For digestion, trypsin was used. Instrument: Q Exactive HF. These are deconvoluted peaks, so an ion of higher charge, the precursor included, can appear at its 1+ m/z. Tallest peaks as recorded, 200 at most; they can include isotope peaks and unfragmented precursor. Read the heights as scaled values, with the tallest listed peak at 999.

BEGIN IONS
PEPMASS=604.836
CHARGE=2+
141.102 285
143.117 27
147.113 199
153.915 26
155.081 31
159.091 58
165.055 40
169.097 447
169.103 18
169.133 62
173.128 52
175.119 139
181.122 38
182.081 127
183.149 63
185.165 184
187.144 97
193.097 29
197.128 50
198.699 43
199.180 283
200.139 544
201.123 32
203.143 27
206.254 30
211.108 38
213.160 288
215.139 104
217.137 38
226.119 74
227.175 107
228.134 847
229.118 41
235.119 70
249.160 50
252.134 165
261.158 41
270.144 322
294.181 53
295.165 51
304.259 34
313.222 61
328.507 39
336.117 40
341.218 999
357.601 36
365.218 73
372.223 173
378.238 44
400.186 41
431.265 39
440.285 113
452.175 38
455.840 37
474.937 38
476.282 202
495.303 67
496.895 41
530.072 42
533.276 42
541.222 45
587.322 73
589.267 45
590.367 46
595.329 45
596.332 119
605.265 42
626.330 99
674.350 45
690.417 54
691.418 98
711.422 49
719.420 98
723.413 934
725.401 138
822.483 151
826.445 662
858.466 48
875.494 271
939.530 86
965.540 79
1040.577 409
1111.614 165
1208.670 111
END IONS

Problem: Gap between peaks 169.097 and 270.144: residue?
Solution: With a residue mass of 101.048, threonine (T) matches the gap of 101.047.

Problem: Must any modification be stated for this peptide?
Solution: The answer is no.

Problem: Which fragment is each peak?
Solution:
147.113,y1
294.181,y2
626.330,y5
725.401,y6
826.445,y7
939.530,y8
1040.577,y9
1111.614,y10
169.097,b2
270.144,b3
252.134,b3-H2O
365.218,b4-H2O
141.102,a2
1208.670,p

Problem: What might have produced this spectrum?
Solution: {"PATLTVANFFK": "99%"}

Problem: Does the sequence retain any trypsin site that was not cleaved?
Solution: There are none.

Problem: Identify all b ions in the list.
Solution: b2 and b3.

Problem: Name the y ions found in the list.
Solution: y1, y2, y5, y6, y7, y8, y9 and y10.

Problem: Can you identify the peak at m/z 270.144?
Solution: Peak m/z 270.144 -> b3: the first 3 residues (PAT), charge 1+.